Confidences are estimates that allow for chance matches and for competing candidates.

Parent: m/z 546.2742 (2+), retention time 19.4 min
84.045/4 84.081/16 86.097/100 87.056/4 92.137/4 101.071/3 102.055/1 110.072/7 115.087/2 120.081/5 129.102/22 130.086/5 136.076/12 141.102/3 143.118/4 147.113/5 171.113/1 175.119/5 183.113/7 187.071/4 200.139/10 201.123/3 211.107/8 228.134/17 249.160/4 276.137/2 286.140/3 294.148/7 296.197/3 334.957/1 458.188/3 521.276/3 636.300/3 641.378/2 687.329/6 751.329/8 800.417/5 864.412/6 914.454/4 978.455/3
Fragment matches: y1 at 147.113, y2 at 294.148, y4 at 521.276, y5 at 636.300, y6 at 751.329, y7 at 864.412, y8 at 978.455, b2 at 228.134, y1-H2O at 129.102, y1-NH3 at 130.086, y2-H2O at 276.137, y6-CH4SO at 687.329, y7-CH4SO at 800.417, y8-CH4SO at 914.454, b2-NH3 at 211.107, a2 at 200.139, int. NIDD at 458.188, immonium K-NH3 at 84.081, immonium L/I at 86.097, immonium N at 87.056
Best hit: INIDDNIM(ox)K [99%]
Modifications: oxidation on M8
Mass error: +0.9 ppm
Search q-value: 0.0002
Stretches of unproven order: N6-I7

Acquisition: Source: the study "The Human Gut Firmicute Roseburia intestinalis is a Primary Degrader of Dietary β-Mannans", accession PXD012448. The sample was taken from Roseburia intestinalis L1-82. Conditions of this sample: strain: L1-82; genome: PRJNA30005; medium: YCFA with 0.5% acetylated galactoglucomannan; time: mid-exponential phase. Enzyme used for proteolysis: trypsin. Which instrument and fragmentation? Q Exactive and HCD.